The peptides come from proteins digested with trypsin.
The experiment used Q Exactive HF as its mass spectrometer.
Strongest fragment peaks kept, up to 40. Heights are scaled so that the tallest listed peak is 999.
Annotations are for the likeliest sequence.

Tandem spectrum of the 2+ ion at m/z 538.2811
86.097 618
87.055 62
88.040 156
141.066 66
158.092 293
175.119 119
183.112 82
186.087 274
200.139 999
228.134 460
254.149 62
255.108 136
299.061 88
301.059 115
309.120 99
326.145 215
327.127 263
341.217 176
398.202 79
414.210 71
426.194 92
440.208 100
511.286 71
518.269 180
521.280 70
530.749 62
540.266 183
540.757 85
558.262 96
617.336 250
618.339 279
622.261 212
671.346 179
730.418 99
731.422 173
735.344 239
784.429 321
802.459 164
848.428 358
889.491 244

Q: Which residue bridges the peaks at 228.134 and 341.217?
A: The gap comes to 113.083. The residue that fits is leucine or isoleucine (L/I), residue mass 113.084.

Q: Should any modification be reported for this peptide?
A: Yes, it has oxidation on M8.

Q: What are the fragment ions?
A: 175.119 y1 +R, 622.261 y5, 735.344 y6 +L, 848.428 y7 +L, 228.134 b2 +NI, 341.217 b3 +L, 158.092 y1-NH3, 558.262 y5-CH4SO, 671.346 y6-CH4SO, 784.429 y7-CH4SO, 87.055 a1, 200.139 a2, 86.097 immonium L/I

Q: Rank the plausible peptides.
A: NILLNEGM[+15.9949]R (confidence 99%)

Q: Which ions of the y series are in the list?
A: y1, y5, y6 and y7.